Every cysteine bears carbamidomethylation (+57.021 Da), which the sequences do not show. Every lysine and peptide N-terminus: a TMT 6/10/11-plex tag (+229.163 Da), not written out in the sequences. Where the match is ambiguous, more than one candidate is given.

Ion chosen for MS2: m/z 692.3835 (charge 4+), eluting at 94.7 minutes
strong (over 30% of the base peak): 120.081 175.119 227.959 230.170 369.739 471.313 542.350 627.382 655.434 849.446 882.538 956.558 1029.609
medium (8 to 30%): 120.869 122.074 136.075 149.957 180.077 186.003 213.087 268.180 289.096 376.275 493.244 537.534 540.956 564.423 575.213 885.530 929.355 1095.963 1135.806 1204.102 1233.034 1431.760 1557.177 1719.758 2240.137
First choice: LGAAITEAIGVQCSHFGVVPEILR (confidence 0.90)
Matched intensity: 49% | Bonds covered: 10 of 23 | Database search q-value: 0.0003 | Protein match: Nucleolar protein 56 (Nop56, Q8IGT5)
Ions assigned: 120.081 (imm F), 175.119 (y1), 230.170 (whole tag), 289.096 (QC internal), 471.313 (b3), 542.350 (b4), 627.382 (y5), 655.434 (b5), 849.446 (y15^2), 882.538 (y8), 885.530 (b7), 956.558 (b8), 1029.609 (y9)

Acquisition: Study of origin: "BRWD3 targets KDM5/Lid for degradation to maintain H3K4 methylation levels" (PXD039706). The sample analysed here came from Drosophila melanogaster. Recorded for this sample: material: embryos; time: 18-24 h after egg laying; extract: anti-HA immunoprecipitation; mixed conditions: BRWD3-HA IP and Oregon-R control IP, 3 replicates each. The protease used was trypsin. Data were collected with HCD fragmentation on Orbitrap Fusion.